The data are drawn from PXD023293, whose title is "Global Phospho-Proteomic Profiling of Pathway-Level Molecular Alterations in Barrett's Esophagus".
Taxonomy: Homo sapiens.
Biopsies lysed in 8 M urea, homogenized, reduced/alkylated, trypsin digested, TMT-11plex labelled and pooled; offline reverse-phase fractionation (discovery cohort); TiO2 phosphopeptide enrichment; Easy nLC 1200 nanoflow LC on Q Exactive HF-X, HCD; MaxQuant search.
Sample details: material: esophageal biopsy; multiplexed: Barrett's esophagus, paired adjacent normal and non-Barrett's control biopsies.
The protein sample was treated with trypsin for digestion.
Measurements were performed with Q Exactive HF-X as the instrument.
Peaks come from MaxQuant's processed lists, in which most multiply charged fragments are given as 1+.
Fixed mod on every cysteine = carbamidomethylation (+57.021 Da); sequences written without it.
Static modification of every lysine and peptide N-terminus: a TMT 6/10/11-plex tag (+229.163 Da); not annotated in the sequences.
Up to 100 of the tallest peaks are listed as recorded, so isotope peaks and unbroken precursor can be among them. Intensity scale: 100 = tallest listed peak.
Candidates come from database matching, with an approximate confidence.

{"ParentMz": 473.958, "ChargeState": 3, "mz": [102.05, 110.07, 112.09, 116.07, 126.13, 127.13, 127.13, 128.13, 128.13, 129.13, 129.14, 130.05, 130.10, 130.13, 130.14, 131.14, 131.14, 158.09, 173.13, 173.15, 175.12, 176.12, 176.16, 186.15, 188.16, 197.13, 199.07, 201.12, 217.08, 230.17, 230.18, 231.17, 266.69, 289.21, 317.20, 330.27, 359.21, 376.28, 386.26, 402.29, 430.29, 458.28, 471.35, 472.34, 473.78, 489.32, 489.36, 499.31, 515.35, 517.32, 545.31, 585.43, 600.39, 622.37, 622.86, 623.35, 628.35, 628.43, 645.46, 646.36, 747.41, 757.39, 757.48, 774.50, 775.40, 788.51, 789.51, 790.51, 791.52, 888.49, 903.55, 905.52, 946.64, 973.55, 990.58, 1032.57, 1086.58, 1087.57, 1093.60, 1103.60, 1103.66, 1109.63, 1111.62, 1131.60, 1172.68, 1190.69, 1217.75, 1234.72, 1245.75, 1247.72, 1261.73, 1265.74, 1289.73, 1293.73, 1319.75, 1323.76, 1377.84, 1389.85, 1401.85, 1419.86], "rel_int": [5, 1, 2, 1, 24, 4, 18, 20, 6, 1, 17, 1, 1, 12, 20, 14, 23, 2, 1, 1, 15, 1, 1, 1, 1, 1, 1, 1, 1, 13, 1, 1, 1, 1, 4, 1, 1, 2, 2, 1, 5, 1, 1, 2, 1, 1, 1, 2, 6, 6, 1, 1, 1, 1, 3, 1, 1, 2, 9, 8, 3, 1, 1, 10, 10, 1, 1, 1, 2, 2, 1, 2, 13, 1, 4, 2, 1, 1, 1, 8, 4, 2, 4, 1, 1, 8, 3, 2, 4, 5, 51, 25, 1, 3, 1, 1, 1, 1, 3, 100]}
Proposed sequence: SLSEEIKR (99%)
PTMs: only the fixed ones
Matched intensity: 69%
Bonds covered: 7 of 7
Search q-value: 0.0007
Protein: Desmoplakin (DSP, P15924)
Protein's organism: Homo sapiens
Residues whose order the peaks leave open: none
Explained peaks:
102.05 imm. E
112.09 imm. R-NH3
126.13 reporter ion
127.13 reporter ion
127.13 reporter ion
128.13 reporter ion
128.13 reporter ion
129.13 reporter ion
129.14 reporter ion
130.13 reporter ion
130.14 reporter ion
131.14 reporter ion
131.14 reporter ion
158.09 y1-NH3
175.12 y1
176.12 y1 M+1
230.17 cleaved tag
231.17 cleaved tag M+1
266.69 y2++
289.21 a1
317.20 b1
402.29 a2
430.29 b2
489.32 a3
499.31 b3-H2O
515.35 y2-NH3
517.32 b3
600.39 int. EIK
628.35 b4-H2O
628.43 y3-NH3
645.46 y3
646.36 b4
747.41 a5
757.39 b5-H2O
757.48 y4-NH3
774.50 y4
775.40 b5
888.49 b6
903.55 y5
973.55 y6-NH3
990.58 y6
1103.66 y7
1217.75 a7
1245.75 b7
1419.86 precursor